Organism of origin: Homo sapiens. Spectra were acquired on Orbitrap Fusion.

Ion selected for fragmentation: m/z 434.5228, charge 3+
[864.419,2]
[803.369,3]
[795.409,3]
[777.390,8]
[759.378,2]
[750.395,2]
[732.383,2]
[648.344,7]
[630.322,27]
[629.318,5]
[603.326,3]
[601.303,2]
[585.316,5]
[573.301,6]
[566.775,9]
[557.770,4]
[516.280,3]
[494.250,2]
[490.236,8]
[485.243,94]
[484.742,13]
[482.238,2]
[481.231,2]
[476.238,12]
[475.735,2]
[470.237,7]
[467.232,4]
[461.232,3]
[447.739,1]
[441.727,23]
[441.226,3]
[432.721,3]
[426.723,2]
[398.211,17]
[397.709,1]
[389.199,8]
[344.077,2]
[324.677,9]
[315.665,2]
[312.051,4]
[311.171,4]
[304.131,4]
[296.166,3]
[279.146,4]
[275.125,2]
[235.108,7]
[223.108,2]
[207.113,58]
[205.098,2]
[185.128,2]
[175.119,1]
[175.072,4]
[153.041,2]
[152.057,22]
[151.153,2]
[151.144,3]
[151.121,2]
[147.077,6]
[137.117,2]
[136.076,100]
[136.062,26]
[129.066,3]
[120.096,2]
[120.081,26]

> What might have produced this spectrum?
AYSSFGGGR[+10.0083]GS[+79.9663]R[+10.0083] (confidence 99%)

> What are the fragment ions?
120.081 -> immonium F, 136.076 -> immonium Y, 147.077 -> internal SS-CO, 175.072 -> internal SS, 185.128 -> y1, 205.098 -> internal FG, 207.113 -> a2, 235.108 -> b2, 296.166 -> y6-H3PO4²⁺, 304.131 -> b3-H2O, 311.171 -> y3-H3PO4, 324.677 -> y7-H3PO4²⁺, 398.211 -> y8-H3PO4²⁺, 441.727 -> y9-H3PO4²⁺, 475.735 -> b10²⁺, 485.243 -> y10-H3PO4²⁺, 566.775 -> y11-H3PO4²⁺, 648.344 -> y7-H3PO4, 795.409 -> y8-H3PO4